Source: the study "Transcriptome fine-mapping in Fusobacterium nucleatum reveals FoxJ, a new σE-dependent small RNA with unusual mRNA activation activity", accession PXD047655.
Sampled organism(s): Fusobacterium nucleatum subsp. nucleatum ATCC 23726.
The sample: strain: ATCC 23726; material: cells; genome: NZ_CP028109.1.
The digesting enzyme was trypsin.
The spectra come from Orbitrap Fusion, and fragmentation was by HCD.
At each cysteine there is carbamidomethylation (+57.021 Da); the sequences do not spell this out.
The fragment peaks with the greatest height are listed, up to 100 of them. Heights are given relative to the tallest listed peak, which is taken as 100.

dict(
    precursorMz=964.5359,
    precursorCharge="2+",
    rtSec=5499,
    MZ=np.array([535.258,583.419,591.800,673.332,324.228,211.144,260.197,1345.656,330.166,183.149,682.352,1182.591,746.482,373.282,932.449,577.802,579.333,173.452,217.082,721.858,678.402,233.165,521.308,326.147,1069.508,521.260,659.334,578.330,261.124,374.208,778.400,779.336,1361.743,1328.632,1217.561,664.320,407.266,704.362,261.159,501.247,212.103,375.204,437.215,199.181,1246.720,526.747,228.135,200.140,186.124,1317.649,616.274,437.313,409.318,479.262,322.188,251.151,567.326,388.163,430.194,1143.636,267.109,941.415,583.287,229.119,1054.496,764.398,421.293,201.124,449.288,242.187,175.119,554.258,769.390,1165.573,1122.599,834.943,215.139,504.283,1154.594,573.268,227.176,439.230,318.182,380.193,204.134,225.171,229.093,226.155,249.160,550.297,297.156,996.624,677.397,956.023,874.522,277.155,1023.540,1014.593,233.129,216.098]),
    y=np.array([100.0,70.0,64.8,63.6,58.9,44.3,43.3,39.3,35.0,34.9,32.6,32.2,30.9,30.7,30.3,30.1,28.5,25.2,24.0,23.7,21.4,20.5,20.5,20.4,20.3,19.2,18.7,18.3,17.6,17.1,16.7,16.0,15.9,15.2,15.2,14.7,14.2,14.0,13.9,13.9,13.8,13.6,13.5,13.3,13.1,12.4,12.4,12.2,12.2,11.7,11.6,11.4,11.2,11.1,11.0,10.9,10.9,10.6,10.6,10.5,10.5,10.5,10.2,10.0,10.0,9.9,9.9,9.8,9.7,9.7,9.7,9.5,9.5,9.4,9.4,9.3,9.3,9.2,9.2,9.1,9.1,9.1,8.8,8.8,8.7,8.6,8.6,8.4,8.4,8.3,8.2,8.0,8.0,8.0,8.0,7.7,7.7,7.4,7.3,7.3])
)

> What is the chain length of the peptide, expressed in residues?
16 residues in total.

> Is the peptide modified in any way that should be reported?
Yes, specifically deamidation on N6.

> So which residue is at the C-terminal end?
Lysine [K].

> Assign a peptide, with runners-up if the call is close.
KPNNLN[+0.9840]SYHLYPILLK
Certainty: very high, 99%

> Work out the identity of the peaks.
260.20 = y2 | 373.28 = y3 | 583.42 = y5 | 746.48 = y6 | 996.62 = y8 | 1246.72 = y10 | 1361.74 = y11 | 226.16 = b2 | 567.33 = b5 | 682.35 = b6 | 769.39 = b7 | 932.45 = b8 | 1069.51 = b9 | 535.26 = b9(2+) | 1182.59 = b10 | 591.80 = b10(2+) | 1345.66 = b11 | 673.33 = b11(2+) | 721.86 = b12(2+) | 778.40 = b13(2+) | 834.94 = b14(2+) | 242.19 = y2-H2O | 322.19 = b3-H2O | 437.22 = b4-NH3 | 550.30 = b5-NH3 | 526.75 = b9-NH3(2+) | 1165.57 = b10-NH3 | 583.29 = b10-NH3(2+) | 1328.63 = b11-NH3 | 664.32 = b11-H2O(2+) | 1154.59 = a10 | 956.02 = precursor-NH3(2+) | 183.15 = internal-PI-CO | 199.18 = internal-IL-CO | 200.14 = internal-NL-CO | 201.12 = internal-LN[+0.9840]-CO | 211.14 = internal-PI | 212.10 = internal-PN | 227.18 = internal-IL | 228.14 = internal-NL | 229.09 = internal-NN | 229.12 = internal-LN[+0.9840] | 233.13 = internal-YP-CO | 249.16 = internal-LY-CO | 251.15 = internal-HL | 261.12 = internal-YP | 277.16 = internal-LY | 324.23 = internal-PIL | 326.15 = internal-PNN | 374.21 = internal-LYP | 388.16 = internal-SYH | 430.19 = internal-NLN[+0.9840]S | 437.31 = internal-PILL | 439.23 = internal-PNNL | 501.25 = internal-SYHL | 554.26 = internal-PNNLN[+0.9840]

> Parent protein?
UDP-4-keto-6-deoxy-N-acetylglucosamine 4-aminotransferase (pseC, D5RFF7), residues 302 to 317.

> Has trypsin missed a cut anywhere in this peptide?
Missed cleavages: none.

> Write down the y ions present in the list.
y2, y3, y5, y6, y8, y10 and y11.